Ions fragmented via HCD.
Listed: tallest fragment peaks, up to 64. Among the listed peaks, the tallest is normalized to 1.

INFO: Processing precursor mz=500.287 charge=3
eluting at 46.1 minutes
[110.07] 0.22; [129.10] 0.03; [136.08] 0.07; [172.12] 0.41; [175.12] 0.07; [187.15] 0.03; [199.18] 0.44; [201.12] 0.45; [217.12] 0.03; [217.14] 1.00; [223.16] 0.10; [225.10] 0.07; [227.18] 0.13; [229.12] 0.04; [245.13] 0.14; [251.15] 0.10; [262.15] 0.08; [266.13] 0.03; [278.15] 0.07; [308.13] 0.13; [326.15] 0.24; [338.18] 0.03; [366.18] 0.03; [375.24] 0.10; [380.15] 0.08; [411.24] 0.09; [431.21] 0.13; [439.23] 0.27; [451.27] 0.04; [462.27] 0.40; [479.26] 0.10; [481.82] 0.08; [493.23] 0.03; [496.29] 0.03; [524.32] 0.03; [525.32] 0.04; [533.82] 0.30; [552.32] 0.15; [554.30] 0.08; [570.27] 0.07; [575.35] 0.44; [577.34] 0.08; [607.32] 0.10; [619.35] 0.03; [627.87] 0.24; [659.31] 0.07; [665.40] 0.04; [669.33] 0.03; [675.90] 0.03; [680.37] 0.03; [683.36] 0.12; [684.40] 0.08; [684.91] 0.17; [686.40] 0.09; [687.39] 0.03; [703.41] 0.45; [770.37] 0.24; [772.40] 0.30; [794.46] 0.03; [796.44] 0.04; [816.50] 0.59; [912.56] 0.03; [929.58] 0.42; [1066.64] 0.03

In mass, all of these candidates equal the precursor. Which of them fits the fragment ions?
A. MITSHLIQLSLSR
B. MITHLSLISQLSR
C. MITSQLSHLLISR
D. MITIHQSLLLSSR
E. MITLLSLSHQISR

(A)

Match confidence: very high
Peak annotations: Imm-H 110.07 | y1+ 175.12 | internal LI-CO 199.18 | internal LS 201.12 | a2+ 217.14 | internal HL-CO 223.16 | internal SH 225.10 | internal LI 227.18 | b2+ 245.13 | internal HL 251.15 | y2+ 262.15 | internal TSH-H2O 308.13 | internal TSH 326.15 | internal SHL 338.18 | y3+ 375.24 | internal ITSH 439.23 | internal SHLI 451.27 | y4+ 462.27 | y9-NH3++ 525.32 | y9++ 533.82 | b10-NH3++ 554.30 | b5+ 570.27 | y5+ 575.35 | y10++ 577.34 | b11++ 619.35 | y11++ 627.87 | y12-NH3++ 675.90 | b6+ 683.36 | y12++ 684.40 | y6+ 703.41 | b7+ 796.44 | y7+ 816.50 | y8-NH3+ 912.56 | y8+ 929.58 | y9+ 1066.64